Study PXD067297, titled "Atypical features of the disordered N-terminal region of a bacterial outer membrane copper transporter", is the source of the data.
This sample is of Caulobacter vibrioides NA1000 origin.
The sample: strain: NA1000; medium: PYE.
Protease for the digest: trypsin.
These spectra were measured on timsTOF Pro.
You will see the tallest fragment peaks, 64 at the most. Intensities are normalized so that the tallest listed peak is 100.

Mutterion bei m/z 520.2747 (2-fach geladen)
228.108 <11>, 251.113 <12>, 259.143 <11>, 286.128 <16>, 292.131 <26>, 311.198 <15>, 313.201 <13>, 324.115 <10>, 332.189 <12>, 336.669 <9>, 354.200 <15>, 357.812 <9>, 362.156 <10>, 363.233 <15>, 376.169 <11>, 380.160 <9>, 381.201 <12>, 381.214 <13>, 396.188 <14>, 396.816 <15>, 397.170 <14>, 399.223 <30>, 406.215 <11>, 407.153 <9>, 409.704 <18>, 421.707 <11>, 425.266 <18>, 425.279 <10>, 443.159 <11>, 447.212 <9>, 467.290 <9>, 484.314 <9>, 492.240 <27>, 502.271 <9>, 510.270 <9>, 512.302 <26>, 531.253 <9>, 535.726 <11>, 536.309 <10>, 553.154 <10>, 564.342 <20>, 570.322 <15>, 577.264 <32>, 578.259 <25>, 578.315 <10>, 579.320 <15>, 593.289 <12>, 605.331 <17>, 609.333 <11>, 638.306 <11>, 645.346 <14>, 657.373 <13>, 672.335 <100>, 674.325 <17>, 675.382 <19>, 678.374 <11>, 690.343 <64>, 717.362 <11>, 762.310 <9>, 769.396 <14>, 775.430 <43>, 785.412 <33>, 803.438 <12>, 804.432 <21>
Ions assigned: {"292.131": "b2", "399.223": "int SPTI", "425.279": "int PTIL", "564.342": "y5", "577.264": "b5", "672.335": "b6-H2O", "690.343": "b6", "785.412": "b7-H2O", "803.438": "b7"}
Peptide: YQSPTILFA
Confidence: fairly high
Modified residues: none; Formula: C50H74N10O14; Theoretical neutral mass: 1038.5386 Da; Precursor error: -3.6 ppm; Share of listed intensity explained: 30%; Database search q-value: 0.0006; Source protein: TonB-dependent receptor (CCNA_00210, A0A0H3C4Q2); Residues: 606-614; Species: Caulobacter vibrioides; Observed mass: 1038.535 Da; Termini: one end was not made by the enzyme; Order not fixed by the main ion series: Y1-Q2, S3-P4, F8-A9